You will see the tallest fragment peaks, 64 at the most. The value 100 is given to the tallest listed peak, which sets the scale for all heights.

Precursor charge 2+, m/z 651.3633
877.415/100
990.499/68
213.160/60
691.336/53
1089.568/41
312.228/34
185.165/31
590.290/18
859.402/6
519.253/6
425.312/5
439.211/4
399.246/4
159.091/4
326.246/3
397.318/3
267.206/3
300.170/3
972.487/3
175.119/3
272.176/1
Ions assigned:
877.415 → y7
990.499 → y8
213.160 → b2
691.336 → y6
1089.568 → y9
312.228 → b3
185.165 → a2
590.290 → y5
859.402 → y7-H2O
519.253 → y4
425.312 → b4
439.211 → y7(2+)
159.091 → imm W
326.246 → int LVL
397.318 → a4
300.170 → int LW
972.487 → y8-H2O
175.119 → y1
272.176 → int LW-CO
Ranking:
1. VLVLWTANTER	0.98
Mods: none
Chemical formula: C59H96N16O17
Cleavages seen: 7 of 10
Order not shown by the fragments: V1-L2, N8-E10

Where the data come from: For digestion, trypsin was used.